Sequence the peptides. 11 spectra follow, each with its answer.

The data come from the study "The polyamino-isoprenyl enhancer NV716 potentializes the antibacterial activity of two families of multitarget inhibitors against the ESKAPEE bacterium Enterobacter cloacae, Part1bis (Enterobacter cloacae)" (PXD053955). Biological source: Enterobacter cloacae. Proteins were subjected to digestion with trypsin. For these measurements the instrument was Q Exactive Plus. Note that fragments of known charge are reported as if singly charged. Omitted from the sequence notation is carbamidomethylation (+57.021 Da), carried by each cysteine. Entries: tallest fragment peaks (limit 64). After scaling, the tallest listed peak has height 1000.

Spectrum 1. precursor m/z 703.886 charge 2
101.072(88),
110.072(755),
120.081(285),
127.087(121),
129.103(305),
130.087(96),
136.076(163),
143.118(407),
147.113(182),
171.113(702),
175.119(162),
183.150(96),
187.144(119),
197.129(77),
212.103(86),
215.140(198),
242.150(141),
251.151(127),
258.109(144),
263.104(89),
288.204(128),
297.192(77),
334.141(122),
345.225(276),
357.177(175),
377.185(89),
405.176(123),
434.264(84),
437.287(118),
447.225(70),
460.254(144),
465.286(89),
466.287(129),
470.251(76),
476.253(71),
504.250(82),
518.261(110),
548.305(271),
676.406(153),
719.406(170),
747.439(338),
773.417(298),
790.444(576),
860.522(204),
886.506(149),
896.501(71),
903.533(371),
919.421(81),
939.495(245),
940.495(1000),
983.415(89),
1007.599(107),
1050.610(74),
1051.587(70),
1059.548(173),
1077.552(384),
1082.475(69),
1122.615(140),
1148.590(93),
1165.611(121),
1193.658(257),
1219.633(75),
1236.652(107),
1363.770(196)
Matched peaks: y1 at 147.113, y4 at 434.264, y5 at 548.305, y6 at 719.406, y7 at 790.444, y8 at 903.533, y9 at 1050.610, y10 at 1165.611, y11 at 1236.652, b2 at 171.113, b3 at 242.150, b4 at 357.177, b5 at 504.250, y1-H2O at 129.103, y1-NH3 at 130.087, y7-NH3 at 773.417, y8-NH3 at 886.506, y10-NH3 at 1148.590, y11-NH3 at 1219.633, a2 at 143.118, a5 at 476.253, internal AAD at 258.109, internal ADF at 334.141, internal AADF at 405.176, internal ADFL at 447.225, immonium F at 120.081
Match: VAADFLAK(+43.01)NTSVK
How sure: probable, 90%
Also possible: none in contention
Observed mass: 1405.757 Da

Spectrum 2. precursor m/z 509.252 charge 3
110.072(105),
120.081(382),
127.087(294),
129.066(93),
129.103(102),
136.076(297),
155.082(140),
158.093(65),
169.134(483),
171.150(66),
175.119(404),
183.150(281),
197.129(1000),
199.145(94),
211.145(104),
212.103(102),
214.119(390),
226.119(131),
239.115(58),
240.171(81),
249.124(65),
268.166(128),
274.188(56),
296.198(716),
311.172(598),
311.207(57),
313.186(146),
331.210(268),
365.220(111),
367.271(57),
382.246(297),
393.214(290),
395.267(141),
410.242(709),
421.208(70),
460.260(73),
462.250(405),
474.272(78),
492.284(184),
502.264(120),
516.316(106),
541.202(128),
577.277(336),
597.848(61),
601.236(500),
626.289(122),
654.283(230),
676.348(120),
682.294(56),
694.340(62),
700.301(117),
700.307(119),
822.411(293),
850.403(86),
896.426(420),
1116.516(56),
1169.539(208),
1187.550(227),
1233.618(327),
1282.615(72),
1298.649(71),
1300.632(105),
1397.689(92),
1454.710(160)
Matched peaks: y1 at 175.119, y2 at 274.188, y3 at 331.210, y4 at 462.250, y5 at 601.236, y6 at 700.301, y8 at 896.426, y10 at 1116.516, y11 at 1187.550, y12 at 1300.632, y13 at 1397.689, y14 at 1454.710, b2 at 129.066, b3 at 226.119, b5 at 410.242, y1-NH3 at 158.093, y6-H2O at 682.294, y11-H2O at 1169.539, y12-H2O at 1282.615, a5 at 382.246, internal GPL at 268.166, internal PVV at 296.198, internal PLAGY at 502.264, immonium Y at 136.076
Match: AGPLAGYPVVDMGVR with an aluminium ion in place of three protons (+23.958 Da) (unlocalised)
How sure: probable, 90%
Also possible: none in contention
Observed mass: 1524.734 Da

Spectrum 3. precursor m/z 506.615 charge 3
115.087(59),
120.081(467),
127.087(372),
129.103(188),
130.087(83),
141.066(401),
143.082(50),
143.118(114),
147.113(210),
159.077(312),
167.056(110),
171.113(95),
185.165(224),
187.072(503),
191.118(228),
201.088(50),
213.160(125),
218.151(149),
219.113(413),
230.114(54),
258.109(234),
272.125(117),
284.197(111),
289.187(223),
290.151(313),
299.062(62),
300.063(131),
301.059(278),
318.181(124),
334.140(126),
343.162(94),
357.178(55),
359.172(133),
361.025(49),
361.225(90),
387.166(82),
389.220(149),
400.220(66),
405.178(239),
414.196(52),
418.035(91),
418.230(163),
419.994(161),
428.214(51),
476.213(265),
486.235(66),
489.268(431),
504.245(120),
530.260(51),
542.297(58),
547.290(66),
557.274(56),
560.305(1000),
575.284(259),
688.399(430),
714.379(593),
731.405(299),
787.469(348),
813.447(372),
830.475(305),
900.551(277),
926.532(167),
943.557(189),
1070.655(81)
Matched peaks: y1 at 147.113, y2 at 218.151, y3 at 289.187, y4 at 418.230, y5 at 489.268, y6 at 560.305, y7 at 731.405, y8 at 830.475, y9 at 943.557, b2 at 187.072, b3 at 258.109, b4 at 405.178, b5 at 476.213, b6 at 575.284, y1-H2O at 129.103, y1-NH3 at 130.087, y4-H2O at 400.220, y6-H2O at 542.297, y7-NH3 at 714.379, y8-NH3 at 813.447, y9-NH3 at 926.532, b4-H2O at 387.166, b6-H2O at 557.274, a2 at 159.077, a3 at 230.114, a6 at 547.290, internal AA-CO at 115.087, internal AA at 143.082, internal AV-CO at 143.118, internal AV at 171.113, internal VI-CO at 185.165, internal AF-CO at 191.118, internal AE at 201.088, internal VI at 213.160, internal AF at 219.113, internal AAE at 272.125, internal AVI at 284.197, internal AFA at 290.151, internal FAV at 318.181, internal DAF at 334.140, internal AAEA at 343.162, internal AFAV at 389.220, immonium F at 120.081
Match: ADAFAVIVK(+43.01)AAEAAK
How sure: probable, 90%
Also possible: none in contention
Protein's organism: Enterobacter cloacae
Observed mass: 1516.823 Da

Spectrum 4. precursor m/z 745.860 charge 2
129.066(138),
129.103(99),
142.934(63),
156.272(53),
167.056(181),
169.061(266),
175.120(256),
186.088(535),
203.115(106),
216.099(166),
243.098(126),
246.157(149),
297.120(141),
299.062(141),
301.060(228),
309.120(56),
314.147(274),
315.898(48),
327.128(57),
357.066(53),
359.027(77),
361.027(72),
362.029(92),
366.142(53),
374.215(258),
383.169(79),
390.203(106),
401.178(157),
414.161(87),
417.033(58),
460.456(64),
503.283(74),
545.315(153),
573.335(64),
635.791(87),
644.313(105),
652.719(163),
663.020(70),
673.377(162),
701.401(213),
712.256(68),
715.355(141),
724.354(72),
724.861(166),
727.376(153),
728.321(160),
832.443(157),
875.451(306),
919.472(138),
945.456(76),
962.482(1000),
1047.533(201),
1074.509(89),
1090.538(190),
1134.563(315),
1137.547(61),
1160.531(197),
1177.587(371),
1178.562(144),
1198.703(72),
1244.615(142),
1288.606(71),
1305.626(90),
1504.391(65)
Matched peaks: y1 at 175.120, y2 at 246.157, y3 at 374.215, y4 at 545.315, y5 at 673.377, y7 at 875.451, y8 at 962.482, y9 at 1090.538, y10 at 1177.587, y11 at 1305.626, b2 at 186.088, b3 at 314.147, b4 at 401.178, y6-NH3 at 727.376, y8-NH3 at 945.456, y10-NH3 at 1160.531, y11-NH3 at 1288.606, y11-H2O++ at 644.313, b2-NH3 at 169.061, b3-NH3 at 297.120, b4-H2O at 383.169, internal QS at 216.099
Match: GQQSQSMAQK(+43.01)QAR
How sure: probable, 90%
Also possible: none in contention
Protein's organism: Enterobacter cloacae
Observed mass: 1489.705 Da

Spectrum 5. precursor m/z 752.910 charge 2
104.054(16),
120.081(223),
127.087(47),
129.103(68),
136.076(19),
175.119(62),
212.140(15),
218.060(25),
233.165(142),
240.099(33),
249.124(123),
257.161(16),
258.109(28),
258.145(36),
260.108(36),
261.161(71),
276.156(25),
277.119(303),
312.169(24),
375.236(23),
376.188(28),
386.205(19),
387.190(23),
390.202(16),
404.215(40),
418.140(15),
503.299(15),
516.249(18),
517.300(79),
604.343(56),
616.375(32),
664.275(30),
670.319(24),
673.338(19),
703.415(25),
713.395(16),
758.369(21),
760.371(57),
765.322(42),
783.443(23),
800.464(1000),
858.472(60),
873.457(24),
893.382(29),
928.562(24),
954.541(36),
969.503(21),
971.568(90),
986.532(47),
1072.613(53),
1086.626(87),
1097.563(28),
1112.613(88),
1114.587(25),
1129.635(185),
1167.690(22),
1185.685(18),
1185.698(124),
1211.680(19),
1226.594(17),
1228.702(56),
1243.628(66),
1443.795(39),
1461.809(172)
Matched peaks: y1 at 175.119, y3 at 375.236, y4 at 503.299, y5 at 604.343, y6 at 703.415, y7 at 800.464, y8 at 971.568, y9 at 1072.613, y10 at 1129.635, y11 at 1228.702, b2 at 277.119, b3 at 376.188, y2-NH3 at 257.161, y7-NH3 at 783.443, y8-NH3 at 954.541, y10-NH3 at 1112.613, y11-NH3 at 1211.680, b5-H2O at 516.249, a2 at 249.124, internal VGT at 258.145, internal EVGT at 387.190, immonium F at 120.081
Match: FEVGTK(+43.01)PVTQTVR
How sure: probable, 90%
Also possible: none in contention
Protein's organism: Enterobacter cloacae
Observed mass: 1503.805 Da

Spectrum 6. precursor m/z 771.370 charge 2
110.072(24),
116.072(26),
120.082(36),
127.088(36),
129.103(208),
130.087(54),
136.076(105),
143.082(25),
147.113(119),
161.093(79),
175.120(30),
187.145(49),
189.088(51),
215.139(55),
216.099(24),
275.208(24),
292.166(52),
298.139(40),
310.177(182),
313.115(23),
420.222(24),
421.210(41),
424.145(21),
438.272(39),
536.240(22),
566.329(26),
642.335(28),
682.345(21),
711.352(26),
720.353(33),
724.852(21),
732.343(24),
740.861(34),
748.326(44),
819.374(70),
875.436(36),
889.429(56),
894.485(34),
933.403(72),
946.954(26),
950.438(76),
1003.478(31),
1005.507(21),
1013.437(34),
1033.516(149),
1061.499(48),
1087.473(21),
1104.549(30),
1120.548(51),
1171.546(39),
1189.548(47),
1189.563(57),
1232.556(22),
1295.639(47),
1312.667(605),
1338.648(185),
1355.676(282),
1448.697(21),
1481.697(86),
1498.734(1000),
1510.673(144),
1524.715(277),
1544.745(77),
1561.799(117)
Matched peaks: y1 at 147.113, y2 at 310.177, y10 at 1355.676, b6 at 748.326, b7 at 819.374, b8 at 933.403, b10 at 1232.556, y1-H2O at 129.103, y1-NH3 at 130.087, y2-H2O at 292.166, y3-NH3 at 421.210, y10-NH3 at 1338.648, b9-NH3 at 1087.473, immonium F at 120.082, immonium Y at 136.076
Match: ADFREEANK(+43.01)QYK
How sure: probable, 90%
Also possible: none in contention
Observed mass: 1540.725 Da

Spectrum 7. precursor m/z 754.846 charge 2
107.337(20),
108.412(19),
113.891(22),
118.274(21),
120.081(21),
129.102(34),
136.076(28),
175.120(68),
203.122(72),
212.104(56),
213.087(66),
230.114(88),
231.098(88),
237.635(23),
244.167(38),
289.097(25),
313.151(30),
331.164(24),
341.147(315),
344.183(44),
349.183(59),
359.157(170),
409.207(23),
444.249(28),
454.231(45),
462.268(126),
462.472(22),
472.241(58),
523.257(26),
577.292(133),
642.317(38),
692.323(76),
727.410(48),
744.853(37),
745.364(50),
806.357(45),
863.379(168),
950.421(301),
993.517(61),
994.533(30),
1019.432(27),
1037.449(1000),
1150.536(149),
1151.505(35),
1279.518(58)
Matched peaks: y1 at 175.120, y3 at 349.183, y4 at 462.268, y5 at 577.292, y6 at 692.323, y7 at 806.357, y8 at 863.379, y9 at 950.421, y10 at 1037.449, y11 at 1150.536, b3 at 230.114, b4 at 359.157, b5 at 472.241, y10-H2O at 1019.432, b3-H2O at 212.104, b4-H2O at 341.147, b5-H2O at 454.231, a4 at 331.164, a5 at 444.249, internal TE-H2O at 213.087, internal TE at 231.098, internal TEI at 344.183
Match: GATEISSGNN(+0.98)DLSSR
How sure: confident, 98%
Also possible: none in contention
Observed mass: 1507.677 Da

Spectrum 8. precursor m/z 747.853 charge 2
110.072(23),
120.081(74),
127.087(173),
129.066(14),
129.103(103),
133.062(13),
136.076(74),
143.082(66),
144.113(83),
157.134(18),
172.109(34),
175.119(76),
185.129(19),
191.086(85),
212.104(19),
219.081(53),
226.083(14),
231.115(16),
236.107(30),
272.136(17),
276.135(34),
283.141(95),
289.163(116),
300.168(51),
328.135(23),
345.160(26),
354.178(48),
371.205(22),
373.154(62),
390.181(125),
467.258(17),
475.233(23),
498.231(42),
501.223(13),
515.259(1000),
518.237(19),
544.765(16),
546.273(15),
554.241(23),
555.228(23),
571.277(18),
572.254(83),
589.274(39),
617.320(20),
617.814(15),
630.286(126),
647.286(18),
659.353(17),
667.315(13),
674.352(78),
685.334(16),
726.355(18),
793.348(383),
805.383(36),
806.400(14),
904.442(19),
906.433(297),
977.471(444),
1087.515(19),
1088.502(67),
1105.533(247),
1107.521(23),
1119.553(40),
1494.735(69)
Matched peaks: y1 at 175.119, y2 at 289.163, y4 at 515.259, y5 at 630.286, y6 at 793.348, y7 at 906.433, y8 at 977.471, y9 at 1105.533, b2 at 219.081, b3 at 390.181, b4 at 518.237, b5 at 589.274, y2-NH3 at 272.136, y4-NH3 at 498.231, y9-H2O at 1087.515, y9-NH3 at 1088.502, b3-NH3 at 373.154, b5-NH3 at 572.254, b6-NH3 at 685.334, a2 at 191.086, internal AI-CO at 157.134, internal AI at 185.129, internal K(+43.01)Q at 300.168, internal K(+43.01)QA at 371.205, immonium Y at 136.076
Match: SMK(+43.01)QAIYDPENR
How sure: probable, 85%
Also possible: none in contention
Observed mass: 1493.691 Da

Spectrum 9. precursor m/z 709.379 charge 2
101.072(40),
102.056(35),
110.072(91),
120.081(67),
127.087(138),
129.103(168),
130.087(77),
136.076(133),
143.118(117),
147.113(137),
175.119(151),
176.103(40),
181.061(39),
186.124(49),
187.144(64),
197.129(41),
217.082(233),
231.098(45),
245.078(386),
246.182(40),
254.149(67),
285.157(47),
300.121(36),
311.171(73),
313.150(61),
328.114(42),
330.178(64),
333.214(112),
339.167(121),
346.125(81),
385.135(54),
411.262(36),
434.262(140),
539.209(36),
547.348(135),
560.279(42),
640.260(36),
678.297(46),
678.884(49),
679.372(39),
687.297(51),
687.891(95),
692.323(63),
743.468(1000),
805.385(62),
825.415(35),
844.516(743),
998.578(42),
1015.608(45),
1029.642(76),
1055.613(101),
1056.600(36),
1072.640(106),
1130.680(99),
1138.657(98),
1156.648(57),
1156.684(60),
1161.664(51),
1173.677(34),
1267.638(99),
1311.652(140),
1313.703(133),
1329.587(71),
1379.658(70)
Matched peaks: y1 at 147.113, y2 at 246.182, y3 at 333.214, y4 at 434.262, y5 at 547.348, y7 at 743.468, y8 at 844.516, y9 at 1015.608, y10 at 1072.640, y11 at 1173.677, b2 at 245.078, b3 at 346.125, y1-H2O at 129.103, y1-NH3 at 130.087, y10-NH3 at 1055.613, b3-H2O at 328.114, b4-H2O at 385.135, a2 at 217.082, internal PV at 197.129, internal ET at 231.098, internal TGK(+43.01) at 330.178, internal TPVL at 411.262, immonium E at 102.056
Match: DETGK(+43.01)TPVLTSVK
How sure: probable, 90%
Also possible: none in contention
Observed mass: 1416.743 Da

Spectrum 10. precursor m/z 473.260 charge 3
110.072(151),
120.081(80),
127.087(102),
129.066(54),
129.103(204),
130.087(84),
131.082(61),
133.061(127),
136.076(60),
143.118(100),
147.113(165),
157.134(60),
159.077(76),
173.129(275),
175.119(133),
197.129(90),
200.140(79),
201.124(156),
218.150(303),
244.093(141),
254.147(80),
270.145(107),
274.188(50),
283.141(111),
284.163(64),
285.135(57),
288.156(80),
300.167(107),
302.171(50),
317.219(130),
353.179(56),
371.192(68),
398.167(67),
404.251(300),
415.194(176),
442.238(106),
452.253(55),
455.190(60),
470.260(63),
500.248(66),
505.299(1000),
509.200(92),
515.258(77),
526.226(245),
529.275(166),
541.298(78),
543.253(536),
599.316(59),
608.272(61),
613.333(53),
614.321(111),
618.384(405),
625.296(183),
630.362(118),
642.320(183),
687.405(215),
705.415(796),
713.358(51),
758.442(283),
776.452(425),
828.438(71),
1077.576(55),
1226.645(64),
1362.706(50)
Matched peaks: y1 at 147.113, y2 at 218.150, y3 at 317.219, y4 at 404.251, y5 at 505.299, y6 at 618.384, y7 at 705.415, y8 at 776.452, b2 at 244.093, b3 at 415.194, b5 at 543.253, b6 at 642.320, b7 at 713.358, y1-H2O at 129.103, y1-NH3 at 130.087, y2-H2O at 200.140, y2-NH3 at 201.124, y7-H2O at 687.405, y8-H2O at 758.442, b3-NH3 at 398.167, b4-NH3 at 455.190, b5-NH3 at 526.226, b6-NH3 at 625.296, a5 at 515.258, internal GA at 129.066, internal AS-CO at 131.082, internal AS at 159.077, internal TSV-H2O at 270.145, internal SLT-H2O at 284.163, internal TSV at 288.156, internal QK(+43.01) at 300.167, internal SLT at 302.171
Match: DQK(+43.01)GAVASLTSVAK
How sure: probable, 90%
Also possible: none in contention
Observed mass: 1416.758 Da

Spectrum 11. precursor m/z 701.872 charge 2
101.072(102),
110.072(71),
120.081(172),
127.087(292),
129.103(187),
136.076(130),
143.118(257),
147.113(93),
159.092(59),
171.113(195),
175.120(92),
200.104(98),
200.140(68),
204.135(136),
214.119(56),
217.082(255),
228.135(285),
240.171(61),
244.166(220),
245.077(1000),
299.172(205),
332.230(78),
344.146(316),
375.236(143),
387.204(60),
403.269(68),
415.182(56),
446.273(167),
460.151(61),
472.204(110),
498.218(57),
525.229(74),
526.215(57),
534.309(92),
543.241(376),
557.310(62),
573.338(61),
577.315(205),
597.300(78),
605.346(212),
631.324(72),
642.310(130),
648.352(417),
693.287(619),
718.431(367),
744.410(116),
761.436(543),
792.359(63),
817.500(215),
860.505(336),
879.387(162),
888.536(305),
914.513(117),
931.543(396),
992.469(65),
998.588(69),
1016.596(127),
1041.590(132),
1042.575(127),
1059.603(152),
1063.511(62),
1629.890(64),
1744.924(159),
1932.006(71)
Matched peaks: y1 at 147.113, y2 at 204.135, y3 at 375.236, y4 at 446.273, y5 at 577.315, y6 at 648.352, y7 at 761.436, y8 at 860.505, y9 at 931.543, y10 at 1059.603, b2 at 245.077, b3 at 344.146, b4 at 472.204, b5 at 543.241, b6 at 642.310, y1-H2O at 129.103, y6-NH3 at 631.324, y7-NH3 at 744.410, y9-NH3 at 914.513, y10-NH3 at 1042.575, b5-H2O at 525.229, b5-NH3 at 526.215, a2 at 217.082, internal AV-CO at 143.118, internal AV at 171.113, internal QA at 200.104, internal VQ-CO at 200.140, internal VQ at 228.135, internal VQA at 299.172, internal IAMA at 387.204, immonium Q at 101.072
Match: DEVQAVIAMAK(+43.01)GK
How sure: probable, 90%
Also possible: none in contention
Protein's organism: Enterobacter cloacae
Observed mass: 1401.729 Da